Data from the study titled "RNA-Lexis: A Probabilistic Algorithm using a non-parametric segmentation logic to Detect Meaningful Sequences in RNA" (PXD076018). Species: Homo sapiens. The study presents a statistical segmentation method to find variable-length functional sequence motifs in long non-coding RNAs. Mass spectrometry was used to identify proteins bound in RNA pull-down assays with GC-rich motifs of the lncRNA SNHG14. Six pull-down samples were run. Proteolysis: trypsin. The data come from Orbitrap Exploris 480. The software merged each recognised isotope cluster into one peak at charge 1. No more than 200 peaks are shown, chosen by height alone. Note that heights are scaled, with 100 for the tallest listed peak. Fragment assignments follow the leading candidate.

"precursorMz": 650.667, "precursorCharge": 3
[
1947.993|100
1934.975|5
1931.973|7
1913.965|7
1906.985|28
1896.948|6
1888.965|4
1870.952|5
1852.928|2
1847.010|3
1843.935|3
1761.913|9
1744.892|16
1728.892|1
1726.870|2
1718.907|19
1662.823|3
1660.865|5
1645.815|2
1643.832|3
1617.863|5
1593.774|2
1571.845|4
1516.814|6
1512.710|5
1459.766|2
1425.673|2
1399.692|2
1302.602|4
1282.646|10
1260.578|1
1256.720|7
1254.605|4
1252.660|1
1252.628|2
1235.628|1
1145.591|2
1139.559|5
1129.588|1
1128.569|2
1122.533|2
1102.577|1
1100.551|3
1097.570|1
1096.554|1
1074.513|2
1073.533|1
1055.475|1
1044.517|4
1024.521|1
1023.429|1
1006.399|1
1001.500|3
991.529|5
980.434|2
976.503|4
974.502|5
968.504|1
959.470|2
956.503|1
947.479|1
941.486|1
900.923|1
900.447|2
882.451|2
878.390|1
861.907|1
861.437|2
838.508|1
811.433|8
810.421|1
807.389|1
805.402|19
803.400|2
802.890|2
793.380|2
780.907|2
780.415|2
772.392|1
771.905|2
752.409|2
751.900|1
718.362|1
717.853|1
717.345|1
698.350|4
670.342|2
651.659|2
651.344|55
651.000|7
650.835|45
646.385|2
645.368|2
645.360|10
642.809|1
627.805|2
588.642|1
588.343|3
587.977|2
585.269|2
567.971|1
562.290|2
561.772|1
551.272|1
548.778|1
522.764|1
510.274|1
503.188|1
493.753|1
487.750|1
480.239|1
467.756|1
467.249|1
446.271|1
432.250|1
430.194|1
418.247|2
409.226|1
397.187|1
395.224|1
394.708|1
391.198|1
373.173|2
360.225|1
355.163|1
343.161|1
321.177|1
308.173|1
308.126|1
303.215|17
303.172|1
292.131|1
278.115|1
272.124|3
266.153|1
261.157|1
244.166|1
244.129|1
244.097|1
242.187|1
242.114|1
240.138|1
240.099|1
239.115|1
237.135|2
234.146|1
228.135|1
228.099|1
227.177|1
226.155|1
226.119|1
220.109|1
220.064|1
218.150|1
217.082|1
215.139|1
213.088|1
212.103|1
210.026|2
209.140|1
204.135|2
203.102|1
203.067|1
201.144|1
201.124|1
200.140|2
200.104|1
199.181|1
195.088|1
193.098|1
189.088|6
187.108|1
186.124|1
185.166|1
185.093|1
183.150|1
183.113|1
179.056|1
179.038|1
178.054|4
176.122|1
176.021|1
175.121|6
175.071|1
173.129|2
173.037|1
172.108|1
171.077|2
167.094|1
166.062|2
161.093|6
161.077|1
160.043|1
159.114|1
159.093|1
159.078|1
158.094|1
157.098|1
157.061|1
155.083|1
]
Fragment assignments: 175.121 [y1 +R], 303.215 [y2 +K], 418.247 [y3 +D], 588.343 [y5 +GI], 645.368 [y6 +G], 805.402 [y7 +C(cam)], 976.503 [y8 +K(carb)], 1139.559 [y9 +Y], 1252.628 [y10 +I], 751.900 [y12++ +HL], 780.415 [y13++ +G], 1660.865 [y14 +T], 1761.913 [y15 +T], 587.977 [y15+++], 189.088 [b2 +ST], 585.269 [b6], 698.350 [b7 +L], 811.433 [b8 +I], 974.502 [b9 +Y], 487.750 [b9++], 1145.591 [b10 +K(carb)], 158.094 [y1-NH3], 959.470 [y8-NH3], 480.239 [y8-NH3++], 1122.533 [y9-NH3], 561.772 [y9-NH3++], 1235.628 [y10-NH3], 771.905 [y13-NH3++], 1643.832 [y14-NH3], 1744.892 [y15-NH3], 171.077 [b2-H2O], 272.124 [b3-H2O], 373.173 [b4-H2O], 430.194 [b5-H2O], 956.503 [b9-H2O], 1128.569 [b10-NH3], 161.093 [a2], 228.135 [int. GGI], 308.173 [int. GHL], 343.161 [int. GGID], 397.187 [int. TTGH], 176.122 [y1 iso1]
Proposed peptide: STTTGHLIYK(carb)C(cam)GGIDKR [highly likely, 90%]
Modified residues: carbamylation on K10 and carbamidomethylation on C11
Chemical formula: C82H136N26O27S
Theoretical neutral mass: 1948.9789 Da
Matched intensity: 23%
Measured neutral mass: 1948.979 Da
Residues the ladder does not order: S1-T2, G13-I14